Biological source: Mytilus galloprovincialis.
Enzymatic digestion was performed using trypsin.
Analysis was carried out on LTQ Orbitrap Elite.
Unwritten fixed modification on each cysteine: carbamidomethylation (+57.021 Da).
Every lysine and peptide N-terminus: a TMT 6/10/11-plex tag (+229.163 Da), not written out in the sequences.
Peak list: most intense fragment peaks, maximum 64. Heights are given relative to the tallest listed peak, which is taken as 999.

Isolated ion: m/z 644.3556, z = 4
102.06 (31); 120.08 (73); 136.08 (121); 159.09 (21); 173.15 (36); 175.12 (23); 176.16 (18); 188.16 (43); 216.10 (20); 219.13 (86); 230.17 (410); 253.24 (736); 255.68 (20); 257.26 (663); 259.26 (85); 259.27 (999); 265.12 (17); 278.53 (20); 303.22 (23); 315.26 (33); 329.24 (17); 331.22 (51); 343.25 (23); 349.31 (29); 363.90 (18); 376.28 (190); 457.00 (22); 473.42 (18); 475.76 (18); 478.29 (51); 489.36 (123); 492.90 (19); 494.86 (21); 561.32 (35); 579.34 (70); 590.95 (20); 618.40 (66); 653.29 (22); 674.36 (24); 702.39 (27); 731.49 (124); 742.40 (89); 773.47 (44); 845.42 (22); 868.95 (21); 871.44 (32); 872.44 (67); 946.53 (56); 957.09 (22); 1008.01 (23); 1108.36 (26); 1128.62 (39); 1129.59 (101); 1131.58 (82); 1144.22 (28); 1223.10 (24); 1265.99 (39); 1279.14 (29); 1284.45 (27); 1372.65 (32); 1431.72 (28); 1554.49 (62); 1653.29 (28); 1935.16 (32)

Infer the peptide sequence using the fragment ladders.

At charge 4+, a precursor m/z of 644.3556 gives a neutral mass of 2573.393 Da.

Stepping through the y ions from the C-terminus, beginning from water plus a proton (19.018):
y1 376.28: +357.26 = K(+229.16)
y2 489.36: +113.08 = L/I
y3 618.40: +129.04 = E
y4 731.49: +113.09 = L/I
From the last y ion to the whole peptide (MH+): 1842.91 = a stretch of undetermined residues

b ions read from the N-terminal end; the starting point is a proton (1.007):
b1 331.22: +330.21 = T with the terminal +229.16
b2 478.29: +147.07 = F
b3 579.34: +101.05 = T
b4 742.40: +163.06 = Y
b5 871.44: +129.04 = E

Across the two ladders, b 871.44 to the complement of y 731.49: 972.48 = a stretch of undetermined residues

What the steps support is TFTYE(972.48 Da)LELK; they leave the rest open. Each L may be isoleucine.

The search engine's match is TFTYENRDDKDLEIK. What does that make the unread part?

972.48 Da is NRDDK(tmt)D, whose residues add up to 972.483.
Whole peptide: calculated 2573.395 Da, measured 2573.393.

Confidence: 99%
Fragment matches: y1+ (376.28), y2+ (489.36), y3+ (618.40), y4+ (731.49), b1+ (331.22), b2+ (478.29), b3+ (579.34), b4+ (742.40), b5+ (871.44), b3-H2O+ (561.32), a1+ (303.22), immonium E (102.06), immonium F (120.08), immonium Y (136.08), whole tag (230.17)